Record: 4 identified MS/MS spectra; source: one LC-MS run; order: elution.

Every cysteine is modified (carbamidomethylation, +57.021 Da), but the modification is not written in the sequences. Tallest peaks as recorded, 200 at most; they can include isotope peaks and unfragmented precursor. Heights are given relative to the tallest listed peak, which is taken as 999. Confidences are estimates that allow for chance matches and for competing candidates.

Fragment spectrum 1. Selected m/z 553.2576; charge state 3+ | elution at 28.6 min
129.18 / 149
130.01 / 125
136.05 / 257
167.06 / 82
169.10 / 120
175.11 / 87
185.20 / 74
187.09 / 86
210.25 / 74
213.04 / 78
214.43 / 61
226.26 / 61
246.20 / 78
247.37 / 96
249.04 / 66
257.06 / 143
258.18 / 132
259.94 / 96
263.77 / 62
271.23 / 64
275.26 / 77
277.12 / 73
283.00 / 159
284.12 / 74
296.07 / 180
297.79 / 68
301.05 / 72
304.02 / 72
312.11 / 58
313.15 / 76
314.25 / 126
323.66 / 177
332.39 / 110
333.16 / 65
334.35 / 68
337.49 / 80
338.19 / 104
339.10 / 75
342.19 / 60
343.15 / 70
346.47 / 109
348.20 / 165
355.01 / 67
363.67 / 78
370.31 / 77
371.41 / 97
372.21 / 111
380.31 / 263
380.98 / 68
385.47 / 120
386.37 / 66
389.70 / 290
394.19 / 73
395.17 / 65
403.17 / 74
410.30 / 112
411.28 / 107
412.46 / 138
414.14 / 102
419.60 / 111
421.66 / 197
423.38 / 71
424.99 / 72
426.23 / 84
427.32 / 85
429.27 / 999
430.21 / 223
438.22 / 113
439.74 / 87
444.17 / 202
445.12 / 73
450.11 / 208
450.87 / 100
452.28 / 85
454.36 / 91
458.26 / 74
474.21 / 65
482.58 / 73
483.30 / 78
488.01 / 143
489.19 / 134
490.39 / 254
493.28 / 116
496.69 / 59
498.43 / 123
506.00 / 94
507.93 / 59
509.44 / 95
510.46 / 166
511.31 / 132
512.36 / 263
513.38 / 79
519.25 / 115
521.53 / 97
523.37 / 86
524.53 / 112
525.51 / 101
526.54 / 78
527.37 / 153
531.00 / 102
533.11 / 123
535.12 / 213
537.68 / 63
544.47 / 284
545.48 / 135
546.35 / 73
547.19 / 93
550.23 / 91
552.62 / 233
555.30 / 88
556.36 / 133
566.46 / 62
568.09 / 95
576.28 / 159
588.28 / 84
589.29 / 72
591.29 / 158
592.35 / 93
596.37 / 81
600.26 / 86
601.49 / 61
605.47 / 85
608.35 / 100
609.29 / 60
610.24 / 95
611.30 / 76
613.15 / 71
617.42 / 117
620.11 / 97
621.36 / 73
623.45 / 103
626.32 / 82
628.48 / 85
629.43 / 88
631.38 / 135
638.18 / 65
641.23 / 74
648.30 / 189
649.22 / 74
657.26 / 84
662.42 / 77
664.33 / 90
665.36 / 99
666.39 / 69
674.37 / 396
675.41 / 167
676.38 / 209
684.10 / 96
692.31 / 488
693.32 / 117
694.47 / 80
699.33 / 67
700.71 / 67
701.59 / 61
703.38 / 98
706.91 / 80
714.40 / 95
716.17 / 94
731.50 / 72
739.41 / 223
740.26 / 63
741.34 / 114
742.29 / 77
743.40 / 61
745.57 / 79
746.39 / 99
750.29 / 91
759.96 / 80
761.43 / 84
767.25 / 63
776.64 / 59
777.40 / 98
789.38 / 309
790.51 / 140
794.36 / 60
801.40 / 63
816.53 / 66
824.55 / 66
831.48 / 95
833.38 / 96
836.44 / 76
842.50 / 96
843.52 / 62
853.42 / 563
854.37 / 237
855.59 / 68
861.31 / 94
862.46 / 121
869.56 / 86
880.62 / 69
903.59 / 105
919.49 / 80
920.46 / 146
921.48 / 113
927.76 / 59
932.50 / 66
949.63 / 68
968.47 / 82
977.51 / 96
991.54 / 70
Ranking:
  KGEEM(ox)TINYM(ox)PGQK, very high, 99%
Cleavages seen: 7 of 13; Order taken from the database: K1-E4, T6-I7, P11-G12, Q13-K14
Identified fragments: imm. Y 136.05 | b2-NH3 169.10 | y2 275.26 | y3-H2O 314.25 | b4-H2O 426.23 | y7 2+ 427.32 | y4 429.27 | y4 isotope 430.21 | b4 444.17 | b4 isotope 445.12 | y5 576.28 | b5 591.29 | b6-H2O 674.37 | b6-H2O isotope 675.41 | b6 or b12 2+ 692.31 | y6 739.41 | y6 isotope 740.26 | y7 853.42 | y7 isotope 854.37 | b8 919.49

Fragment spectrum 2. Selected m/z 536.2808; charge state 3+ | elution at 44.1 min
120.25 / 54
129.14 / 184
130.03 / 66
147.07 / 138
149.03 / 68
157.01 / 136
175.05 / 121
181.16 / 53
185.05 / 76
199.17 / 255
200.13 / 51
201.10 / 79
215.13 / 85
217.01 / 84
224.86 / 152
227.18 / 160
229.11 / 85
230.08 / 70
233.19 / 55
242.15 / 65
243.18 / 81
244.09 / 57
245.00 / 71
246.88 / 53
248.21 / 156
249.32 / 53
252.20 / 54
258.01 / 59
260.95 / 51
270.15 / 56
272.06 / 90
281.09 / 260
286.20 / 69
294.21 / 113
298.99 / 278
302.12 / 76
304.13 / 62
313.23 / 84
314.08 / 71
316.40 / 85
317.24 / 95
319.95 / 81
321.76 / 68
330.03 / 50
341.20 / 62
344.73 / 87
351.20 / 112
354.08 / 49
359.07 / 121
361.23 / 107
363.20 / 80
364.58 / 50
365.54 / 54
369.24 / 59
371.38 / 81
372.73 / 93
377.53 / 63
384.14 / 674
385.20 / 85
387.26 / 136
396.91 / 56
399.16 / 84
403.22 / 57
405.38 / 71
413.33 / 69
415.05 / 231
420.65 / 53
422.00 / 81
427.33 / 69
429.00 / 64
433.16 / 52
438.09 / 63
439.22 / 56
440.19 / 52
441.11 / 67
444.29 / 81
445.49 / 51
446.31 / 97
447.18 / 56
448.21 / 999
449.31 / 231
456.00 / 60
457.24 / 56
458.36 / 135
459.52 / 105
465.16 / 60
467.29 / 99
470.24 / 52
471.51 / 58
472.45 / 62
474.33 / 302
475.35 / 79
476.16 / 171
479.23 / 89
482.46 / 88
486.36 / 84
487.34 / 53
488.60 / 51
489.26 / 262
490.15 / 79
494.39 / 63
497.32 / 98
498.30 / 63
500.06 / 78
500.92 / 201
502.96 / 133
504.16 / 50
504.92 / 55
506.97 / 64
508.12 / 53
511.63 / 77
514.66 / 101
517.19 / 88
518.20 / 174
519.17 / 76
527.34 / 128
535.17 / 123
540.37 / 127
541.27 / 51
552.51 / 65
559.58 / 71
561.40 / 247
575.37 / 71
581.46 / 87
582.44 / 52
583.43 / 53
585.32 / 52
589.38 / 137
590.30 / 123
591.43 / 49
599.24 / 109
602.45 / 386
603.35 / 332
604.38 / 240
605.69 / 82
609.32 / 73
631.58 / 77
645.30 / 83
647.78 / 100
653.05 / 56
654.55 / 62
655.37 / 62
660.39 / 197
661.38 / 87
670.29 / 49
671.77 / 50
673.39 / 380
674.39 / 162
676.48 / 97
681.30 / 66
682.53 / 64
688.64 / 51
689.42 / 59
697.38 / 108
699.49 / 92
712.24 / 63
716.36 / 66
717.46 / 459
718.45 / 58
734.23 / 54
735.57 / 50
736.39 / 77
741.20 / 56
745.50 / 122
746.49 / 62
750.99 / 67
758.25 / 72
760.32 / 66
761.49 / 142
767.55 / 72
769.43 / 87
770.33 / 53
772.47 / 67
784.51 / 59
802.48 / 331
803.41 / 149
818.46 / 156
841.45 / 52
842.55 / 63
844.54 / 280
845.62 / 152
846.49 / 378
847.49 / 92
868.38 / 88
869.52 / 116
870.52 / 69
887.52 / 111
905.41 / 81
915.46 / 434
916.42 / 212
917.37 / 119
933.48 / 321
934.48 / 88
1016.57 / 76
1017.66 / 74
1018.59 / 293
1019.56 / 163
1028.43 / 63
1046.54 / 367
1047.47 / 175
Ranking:
  RFGLEGGESLIPGM(ox)K, very high, 99%
Cleavages seen: 12 of 14; Order taken from the database: R1-F2, L4-E5
Identified fragments: a1 or y1-H2O 129.14 | y1 147.07 | y2 294.21 | b2 304.13 | y3 351.20 | b3 361.23 | y4 448.21 | y4 isotope 449.31 | b9 2+ 467.29 | b4 or y9 2+ 474.33 | y10 2+ 502.96 | y5 561.40 | b6 660.39 | b6 isotope 661.38 | y6 674.39 | b7 717.46 | b7 isotope 718.45 | y7 761.49 | b8 846.49 | b8 isotope 847.49 | b9-H2O 915.46 | b9-H2O isotope 916.42 | b9 933.48 | b9 isotope 934.48 | b10 1046.54 | b10 isotope 1047.47

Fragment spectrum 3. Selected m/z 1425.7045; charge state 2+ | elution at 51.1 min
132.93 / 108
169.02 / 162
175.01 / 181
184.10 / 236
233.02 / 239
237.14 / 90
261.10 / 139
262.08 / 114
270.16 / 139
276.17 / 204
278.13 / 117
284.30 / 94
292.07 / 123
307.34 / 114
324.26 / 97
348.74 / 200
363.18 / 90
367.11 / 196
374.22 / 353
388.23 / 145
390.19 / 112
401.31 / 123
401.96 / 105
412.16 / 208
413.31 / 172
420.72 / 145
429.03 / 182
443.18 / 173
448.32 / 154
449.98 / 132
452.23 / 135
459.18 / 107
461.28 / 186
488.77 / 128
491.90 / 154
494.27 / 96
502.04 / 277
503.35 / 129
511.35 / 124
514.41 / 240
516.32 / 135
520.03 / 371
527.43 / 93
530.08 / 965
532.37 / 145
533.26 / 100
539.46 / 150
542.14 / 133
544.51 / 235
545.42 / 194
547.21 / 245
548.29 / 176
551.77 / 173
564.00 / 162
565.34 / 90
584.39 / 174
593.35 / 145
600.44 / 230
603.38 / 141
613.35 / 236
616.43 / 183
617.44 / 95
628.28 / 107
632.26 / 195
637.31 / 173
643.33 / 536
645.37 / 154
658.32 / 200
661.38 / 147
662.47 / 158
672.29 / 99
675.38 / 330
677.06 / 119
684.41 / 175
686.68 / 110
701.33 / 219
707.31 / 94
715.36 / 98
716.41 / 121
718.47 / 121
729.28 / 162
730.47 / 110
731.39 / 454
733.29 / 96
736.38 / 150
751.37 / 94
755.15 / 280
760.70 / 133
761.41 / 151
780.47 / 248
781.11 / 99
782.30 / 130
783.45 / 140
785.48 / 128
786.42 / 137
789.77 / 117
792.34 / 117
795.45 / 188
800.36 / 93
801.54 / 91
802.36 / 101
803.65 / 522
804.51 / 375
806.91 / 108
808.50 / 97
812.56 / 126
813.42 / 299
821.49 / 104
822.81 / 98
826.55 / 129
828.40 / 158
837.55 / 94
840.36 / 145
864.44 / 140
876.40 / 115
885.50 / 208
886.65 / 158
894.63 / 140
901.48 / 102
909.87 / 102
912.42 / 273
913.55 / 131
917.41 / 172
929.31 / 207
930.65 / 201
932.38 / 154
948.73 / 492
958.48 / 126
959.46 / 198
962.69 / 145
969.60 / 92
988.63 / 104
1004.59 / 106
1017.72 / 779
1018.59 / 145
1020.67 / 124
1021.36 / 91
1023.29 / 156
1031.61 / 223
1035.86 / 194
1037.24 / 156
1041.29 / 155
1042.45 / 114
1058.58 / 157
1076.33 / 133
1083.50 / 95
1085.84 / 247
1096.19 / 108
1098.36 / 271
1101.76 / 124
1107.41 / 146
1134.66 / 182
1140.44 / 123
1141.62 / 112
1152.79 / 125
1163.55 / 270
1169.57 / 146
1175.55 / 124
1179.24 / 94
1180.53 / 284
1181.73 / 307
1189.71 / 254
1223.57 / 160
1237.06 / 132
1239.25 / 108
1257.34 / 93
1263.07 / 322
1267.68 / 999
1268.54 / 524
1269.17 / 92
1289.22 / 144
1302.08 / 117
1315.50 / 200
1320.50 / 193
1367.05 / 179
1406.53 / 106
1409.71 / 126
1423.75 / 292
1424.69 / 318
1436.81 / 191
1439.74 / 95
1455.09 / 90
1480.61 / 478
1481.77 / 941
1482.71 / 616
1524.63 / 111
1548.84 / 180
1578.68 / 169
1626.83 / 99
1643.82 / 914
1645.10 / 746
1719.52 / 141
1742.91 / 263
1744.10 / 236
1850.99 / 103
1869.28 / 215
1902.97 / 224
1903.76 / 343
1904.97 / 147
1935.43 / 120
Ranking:
  ESAPYLSTVCVYGGVSYTIQQSALTR, very high, 99%
Cleavages seen: 13 of 25; Order taken from the database: E1-L6, S7-V9, G13-V15, T18-I19, S22-L24
Identified fragments: y1 175.01 | b3-H2O 270.16 | y2 276.17 | b4-H2O 367.11 | b5-H2O 530.08 | y5 547.21 | b6-H2O 643.33 | b6 661.38 | y6 675.38 | y7 803.65 | a8 821.49 | b9 948.73 | y9 1017.72 | y9 isotope 1018.59 | y10 1180.53 | y11 1267.68 | y11 isotope 1268.54 | b13-H2O 1409.71 | y14 1480.61 | y15 1643.82 | y16 1742.91 | y16 isotope 1744.10 | y17 1902.97

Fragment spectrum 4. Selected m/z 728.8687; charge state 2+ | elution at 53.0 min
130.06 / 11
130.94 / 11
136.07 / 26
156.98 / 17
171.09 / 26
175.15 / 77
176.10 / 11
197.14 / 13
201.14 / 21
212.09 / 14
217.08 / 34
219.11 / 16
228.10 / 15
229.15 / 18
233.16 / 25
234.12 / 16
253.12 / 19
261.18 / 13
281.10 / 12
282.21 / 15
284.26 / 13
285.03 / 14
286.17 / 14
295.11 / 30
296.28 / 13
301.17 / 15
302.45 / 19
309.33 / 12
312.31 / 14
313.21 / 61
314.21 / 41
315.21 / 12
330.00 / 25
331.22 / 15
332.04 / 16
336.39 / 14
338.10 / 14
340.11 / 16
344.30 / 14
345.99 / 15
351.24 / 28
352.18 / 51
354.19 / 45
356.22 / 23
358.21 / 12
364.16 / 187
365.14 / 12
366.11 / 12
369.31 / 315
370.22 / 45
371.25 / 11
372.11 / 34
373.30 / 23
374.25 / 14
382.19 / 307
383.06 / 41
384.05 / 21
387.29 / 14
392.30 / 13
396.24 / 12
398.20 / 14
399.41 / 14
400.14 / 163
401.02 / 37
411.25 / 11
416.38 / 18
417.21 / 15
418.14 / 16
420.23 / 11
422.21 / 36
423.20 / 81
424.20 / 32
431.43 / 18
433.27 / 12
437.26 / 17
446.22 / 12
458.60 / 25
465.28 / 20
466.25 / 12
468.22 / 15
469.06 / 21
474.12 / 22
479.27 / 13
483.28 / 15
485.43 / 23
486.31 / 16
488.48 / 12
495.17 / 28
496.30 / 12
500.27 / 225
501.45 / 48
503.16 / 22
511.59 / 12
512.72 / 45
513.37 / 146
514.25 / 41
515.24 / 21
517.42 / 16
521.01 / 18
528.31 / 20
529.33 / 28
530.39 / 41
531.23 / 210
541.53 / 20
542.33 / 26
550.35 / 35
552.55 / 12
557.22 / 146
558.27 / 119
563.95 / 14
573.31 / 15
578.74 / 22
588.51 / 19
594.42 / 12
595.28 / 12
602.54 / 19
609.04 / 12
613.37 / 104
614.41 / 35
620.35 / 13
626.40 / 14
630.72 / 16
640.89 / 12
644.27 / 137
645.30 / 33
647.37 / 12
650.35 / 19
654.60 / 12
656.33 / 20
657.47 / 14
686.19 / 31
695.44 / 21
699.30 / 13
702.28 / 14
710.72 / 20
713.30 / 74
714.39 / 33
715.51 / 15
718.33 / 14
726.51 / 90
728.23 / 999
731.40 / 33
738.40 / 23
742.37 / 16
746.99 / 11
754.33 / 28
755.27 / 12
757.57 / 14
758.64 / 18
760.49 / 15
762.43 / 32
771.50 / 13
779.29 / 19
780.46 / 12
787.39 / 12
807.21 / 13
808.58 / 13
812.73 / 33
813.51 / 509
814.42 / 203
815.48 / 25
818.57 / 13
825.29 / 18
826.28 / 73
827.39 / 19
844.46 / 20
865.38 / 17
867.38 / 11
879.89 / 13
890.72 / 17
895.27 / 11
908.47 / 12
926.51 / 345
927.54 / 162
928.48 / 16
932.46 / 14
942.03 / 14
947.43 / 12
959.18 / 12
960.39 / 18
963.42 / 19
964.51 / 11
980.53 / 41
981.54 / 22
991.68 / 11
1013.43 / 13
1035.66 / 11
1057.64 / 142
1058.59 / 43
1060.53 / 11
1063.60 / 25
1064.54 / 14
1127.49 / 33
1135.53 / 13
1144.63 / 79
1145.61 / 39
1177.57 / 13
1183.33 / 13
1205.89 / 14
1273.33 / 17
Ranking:
  WNVNVLSSASSHR, very high, 99%
Cleavages seen: 8 of 12; Order taken from the database: W1-N2, N4-V5, A9-S11
Identified fragments: y1 175.15 | b2 301.17 | y2 312.31 | b3-H2O 382.19 | b3-H2O isotope 383.06 | b3 400.14 | b3 isotope 401.02 | y8 2+ 423.20 | y5 557.22 | b5 613.37 | b5 isotope 614.41 | y6 644.27 | y6 isotope 645.30 | y7-H2O 713.30 | b6 726.51 | y7 731.40 | b7 813.51 | b7 isotope 814.42 | y8 844.46 | y9-NH3 926.51 | y9-NH3 isotope 927.54 | y10 1057.64

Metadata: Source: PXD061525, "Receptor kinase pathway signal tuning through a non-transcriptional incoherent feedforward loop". Sample species: Arabidopsis thaliana. The study asks how CLE45 peptide signalling through the receptor kinase BAM3 regulates its downstream effector MAKR5 in Arabidopsis vascular development. MAKR5-GFP was immunoprecipitated from wild-type or bam3-2 backgrounds after mock or CLE45 treatment in three experiments (roots, seedlings, VISUAL-assay cotyledons). Interactors and MAKR5 phosphorylation were analysed by LC-MS/MS. Sample conditions: treatment: CLE45 peptide; material: roots; dose: 20 nM; time: 3 h treatment; extract: anti-GFP immunoprecipitate, gel lane 15-250 kDa. Enzyme: trypsin. The instrument was Orbitrap Fusion. The fragment scans are low resolution (about ±0.5 m/z).